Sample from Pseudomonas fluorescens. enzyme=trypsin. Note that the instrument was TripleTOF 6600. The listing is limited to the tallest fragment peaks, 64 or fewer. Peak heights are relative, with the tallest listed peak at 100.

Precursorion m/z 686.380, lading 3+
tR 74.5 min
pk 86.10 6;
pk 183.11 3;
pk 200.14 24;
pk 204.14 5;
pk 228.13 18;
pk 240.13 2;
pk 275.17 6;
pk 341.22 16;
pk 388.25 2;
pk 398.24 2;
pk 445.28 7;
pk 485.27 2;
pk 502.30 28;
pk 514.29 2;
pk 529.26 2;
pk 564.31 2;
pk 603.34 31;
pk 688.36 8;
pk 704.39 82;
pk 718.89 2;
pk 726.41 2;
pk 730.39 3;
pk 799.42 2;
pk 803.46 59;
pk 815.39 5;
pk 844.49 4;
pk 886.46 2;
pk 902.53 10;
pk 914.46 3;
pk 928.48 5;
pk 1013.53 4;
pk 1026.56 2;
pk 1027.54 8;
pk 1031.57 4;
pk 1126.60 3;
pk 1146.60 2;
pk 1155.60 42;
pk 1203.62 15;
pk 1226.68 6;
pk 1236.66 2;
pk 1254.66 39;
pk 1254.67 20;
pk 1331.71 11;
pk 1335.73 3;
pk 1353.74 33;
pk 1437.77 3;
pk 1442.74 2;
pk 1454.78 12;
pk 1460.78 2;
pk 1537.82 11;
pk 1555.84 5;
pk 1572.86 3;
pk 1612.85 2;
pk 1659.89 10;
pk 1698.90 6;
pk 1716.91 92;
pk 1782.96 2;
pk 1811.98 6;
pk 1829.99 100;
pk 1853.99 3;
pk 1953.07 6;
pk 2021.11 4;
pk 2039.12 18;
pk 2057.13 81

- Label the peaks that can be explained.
  204.14 y2+ +GK, 275.17 y3+ +A, 388.25 y4+ +I, 445.28 y5+ +G, 502.30 y6+ +G, 603.34 y7+ +T, 704.39 y8+ +T, 803.46 y9+ +V, 902.53 y10+ +V, 1031.57 y11+ +E, 1146.60 y12+ +D, 1203.62 y13+ +G, 1331.71 y14+ +K, 730.39 y15++ +Q, 1572.86 y16+ +L, 1659.89 y17+ +S, 1716.91 y18+ +G, 1829.99 y19+ +L, 228.13 b2+ +NL, 341.22 b3+ +L, 398.24 b4+ +G, 485.27 b5+ +S, 726.41 b7+ +LQ, 1026.56 b10+ +KGD, 1155.60 b11+ +E, 1254.67 b12+ +V, 1353.74 b13+ +V, 1454.78 b14+ +T, 1555.84 b15+ +T, 1612.85 b16+ +G, 1782.96 b18+ +GI, 1853.99 b19+ +A, 1442.74 y15-NH3+, 1698.90 y18-H2O+, 1811.98 y19-H2O+, 1236.66 b12-H2O+, 1335.73 b13-H2O+, 718.89 b14-H2O++, 1537.82 b15-H2O+, 200.14 a2+, 1226.68 a12+, 2057.13 p+, 86.10 Imm-L/I

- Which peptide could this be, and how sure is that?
  NLLGSLQKGDEVVTTGGIAGK
Certainty: 99%